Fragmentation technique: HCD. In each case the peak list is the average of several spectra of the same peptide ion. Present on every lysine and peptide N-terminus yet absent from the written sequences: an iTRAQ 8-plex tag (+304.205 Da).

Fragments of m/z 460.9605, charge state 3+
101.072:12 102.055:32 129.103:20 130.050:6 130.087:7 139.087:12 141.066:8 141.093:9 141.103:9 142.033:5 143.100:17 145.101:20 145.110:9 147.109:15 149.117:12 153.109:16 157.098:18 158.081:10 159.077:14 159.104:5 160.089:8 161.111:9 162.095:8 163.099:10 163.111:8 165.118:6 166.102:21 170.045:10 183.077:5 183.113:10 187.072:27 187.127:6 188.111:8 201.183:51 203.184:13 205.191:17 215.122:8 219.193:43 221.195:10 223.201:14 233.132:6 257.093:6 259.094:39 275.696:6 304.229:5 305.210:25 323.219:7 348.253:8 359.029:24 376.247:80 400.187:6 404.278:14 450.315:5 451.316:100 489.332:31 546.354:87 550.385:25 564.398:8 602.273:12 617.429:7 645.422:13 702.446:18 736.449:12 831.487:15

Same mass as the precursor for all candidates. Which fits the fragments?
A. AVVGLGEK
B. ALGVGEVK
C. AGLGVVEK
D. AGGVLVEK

B fits best.

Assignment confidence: 99%
Fragment ions: y1 +K at 451.316 | y2 +V at 550.385 | y2^2 at 275.696 | y4 +GE at 736.449 | b1 +A at 376.247 | b2 +L at 489.332 | b3 +G at 546.354 | b4 +V at 645.422 | b5 +G at 702.446 | b6 +E at 831.487 | a1 at 348.253 | a4 at 617.429 | imm E at 102.055 | whole tag at 305.210